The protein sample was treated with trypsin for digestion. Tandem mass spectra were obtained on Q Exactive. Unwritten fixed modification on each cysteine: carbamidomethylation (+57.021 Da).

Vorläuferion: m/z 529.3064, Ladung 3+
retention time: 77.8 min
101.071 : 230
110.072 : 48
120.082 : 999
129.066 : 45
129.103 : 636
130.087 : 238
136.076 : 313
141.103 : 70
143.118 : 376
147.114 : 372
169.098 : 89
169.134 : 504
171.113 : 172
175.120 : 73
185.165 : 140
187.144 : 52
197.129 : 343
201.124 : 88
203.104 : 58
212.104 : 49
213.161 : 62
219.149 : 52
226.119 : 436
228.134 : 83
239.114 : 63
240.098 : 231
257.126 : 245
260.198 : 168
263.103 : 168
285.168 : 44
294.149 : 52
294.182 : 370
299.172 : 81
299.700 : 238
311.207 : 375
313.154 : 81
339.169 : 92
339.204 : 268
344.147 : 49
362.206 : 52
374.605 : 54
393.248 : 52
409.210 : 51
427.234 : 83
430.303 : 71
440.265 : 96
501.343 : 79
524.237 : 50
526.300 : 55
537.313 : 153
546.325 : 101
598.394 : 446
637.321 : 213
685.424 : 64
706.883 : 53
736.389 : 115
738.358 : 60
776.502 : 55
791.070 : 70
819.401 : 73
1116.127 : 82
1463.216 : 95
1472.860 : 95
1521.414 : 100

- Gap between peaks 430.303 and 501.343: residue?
  The gap comes to 71.040. The residue that fits is alanine (A), residue mass 71.037.

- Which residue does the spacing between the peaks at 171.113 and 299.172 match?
  The gap comes to 128.059. The residue that fits is glutamine (Q), residue mass 128.059.

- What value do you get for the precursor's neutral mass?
  1584.897 Da, the result of (m/z minus 1.00728) times 3.

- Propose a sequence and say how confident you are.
  1) AVQQVFDLSPAGIIK - 0.99

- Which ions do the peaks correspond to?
  147.114 is y1 +K, 260.198 is y2 +I, 187.144 is y3(2+) +I, 430.303 is y4 +G, 501.343 is y5 +A, 598.394 is y6 +P, 299.700 is y6(2+), 685.424 is y7 +S, 171.113 is b2 +AV, 299.172 is b3 +Q, 427.234 is b4 +Q, 526.300 is b5 +V, 129.103 is y1-H2O, 130.087 is y1-NH3, 143.118 is a2, 226.119 is int. PAG, 313.154 is int. SPAG, 339.204 is int. PAGI, 101.071 is imm Q, 120.082 is imm F

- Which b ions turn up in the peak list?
  b2, b3, b4 and b5.

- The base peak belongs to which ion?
  m/z 120.082: imm F, the immonium ion of phenylalanine.